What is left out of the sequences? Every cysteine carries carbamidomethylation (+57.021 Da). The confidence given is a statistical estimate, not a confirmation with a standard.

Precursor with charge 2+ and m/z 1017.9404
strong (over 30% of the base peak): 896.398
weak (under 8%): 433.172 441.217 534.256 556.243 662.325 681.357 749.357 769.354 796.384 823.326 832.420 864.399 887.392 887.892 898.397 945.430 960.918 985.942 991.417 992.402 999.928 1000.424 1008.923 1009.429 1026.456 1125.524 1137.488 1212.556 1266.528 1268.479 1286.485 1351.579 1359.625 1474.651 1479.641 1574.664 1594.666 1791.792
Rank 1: NEPGYDFSVQENVDM[Oxidation]FK - 0.99
Modified residues: oxidation on M15
Monoisotopic mass: 2033.8677 Da
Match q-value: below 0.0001
Protein's organism: Staphylococcus aureus
Labelled peaks: 896.398 (y15++), 1359.625 (y11), 1212.556 (y10), 1474.651 (y12), 864.399 (y15-CH4SO++), 887.892 (y15-NH3++), 1009.429 (b9), 898.397 (y7), 1026.456 (y8), 887.392 (y15-H2O++), 1125.524 (y9), 985.942 (p-CH4SO++), 433.172 (PGYD internal), 769.354 (y6), 1791.792 (y15), 556.243 (y4), 992.402 (b9-NH3), 1479.641 (b13), 1594.666 (b14), 991.417 (b9-H2O), 441.217 (y3), 1137.488 (b10), 1266.528 (b11), 823.326 (b7), 960.918 (y16++)

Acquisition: Sample source (organism): Staphylococcus aureus. Cleavage enzyme: trypsin. MS/MS on LTQ Orbitrap, fragmentation by CID.